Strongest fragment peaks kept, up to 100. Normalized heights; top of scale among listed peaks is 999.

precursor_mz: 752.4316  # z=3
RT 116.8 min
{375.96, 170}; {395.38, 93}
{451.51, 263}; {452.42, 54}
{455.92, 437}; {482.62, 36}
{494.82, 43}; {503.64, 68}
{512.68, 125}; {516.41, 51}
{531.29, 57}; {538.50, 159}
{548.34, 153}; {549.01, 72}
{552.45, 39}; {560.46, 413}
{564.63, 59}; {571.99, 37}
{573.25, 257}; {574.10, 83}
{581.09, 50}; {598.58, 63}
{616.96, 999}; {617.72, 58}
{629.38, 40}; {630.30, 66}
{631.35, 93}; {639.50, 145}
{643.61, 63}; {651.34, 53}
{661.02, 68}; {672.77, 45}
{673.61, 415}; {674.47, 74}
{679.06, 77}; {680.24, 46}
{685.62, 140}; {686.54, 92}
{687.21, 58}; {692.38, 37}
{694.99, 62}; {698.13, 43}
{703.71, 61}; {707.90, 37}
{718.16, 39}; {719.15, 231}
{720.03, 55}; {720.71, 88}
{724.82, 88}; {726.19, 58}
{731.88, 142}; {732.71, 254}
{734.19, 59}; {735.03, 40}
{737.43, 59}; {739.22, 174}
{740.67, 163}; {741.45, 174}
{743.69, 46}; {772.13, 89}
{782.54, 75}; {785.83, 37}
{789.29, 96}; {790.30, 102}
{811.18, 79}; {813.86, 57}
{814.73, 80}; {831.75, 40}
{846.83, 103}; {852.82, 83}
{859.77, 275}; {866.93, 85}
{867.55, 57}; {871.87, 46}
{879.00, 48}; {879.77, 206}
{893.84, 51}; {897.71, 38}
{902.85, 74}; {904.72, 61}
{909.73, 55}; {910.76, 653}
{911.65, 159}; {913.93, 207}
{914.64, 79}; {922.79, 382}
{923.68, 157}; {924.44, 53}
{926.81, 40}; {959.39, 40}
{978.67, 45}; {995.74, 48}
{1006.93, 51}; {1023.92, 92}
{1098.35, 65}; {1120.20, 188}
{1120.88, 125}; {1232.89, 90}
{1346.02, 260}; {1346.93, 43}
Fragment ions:
m/z 451.51: y1
m/z 452.42: y1 M+1
m/z 455.92: y5^2+
m/z 512.68: y6^2+
m/z 538.50: y2
m/z 560.46: b7^2+
m/z 616.96: b8^2+
m/z 673.61: b9^2+
m/z 685.62: y3
m/z 732.71: y10^2+
m/z 859.77: b12^2+
m/z 910.76: y5
m/z 911.65: y5 M+1
m/z 1023.92: y6
m/z 1232.89: b8
m/z 1346.02: b9
m/z 1346.93: b9 M+1
Leading candidate: [+304.2071]-TEQEVDIILPQFSK[+304.2071]
ID confidence: high, 99%
Elemental formula: C90[13C]14H169N19[15N]4O31
Explained intensity: 41%
Bonds covered: 7 of 13
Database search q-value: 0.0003
Protein match: Rhophilin-2 (RHPN2, Q8IUC4)
Protein positions: 476-489
Species: Homo sapiens
Neutral mass: 2254.273 Da
Residues whose order the peaks leave open: T1-E4, V5-I7, P10-Q11

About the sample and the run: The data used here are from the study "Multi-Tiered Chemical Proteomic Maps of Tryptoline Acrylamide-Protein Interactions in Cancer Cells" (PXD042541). The sample derives from Homo sapiens. The sample: strain: Ramos; material: cells. Digestion was done with trypsin. Fragmentation method: CID. Low-resolution MS/MS; allow 0.5 m/z on fragment masses.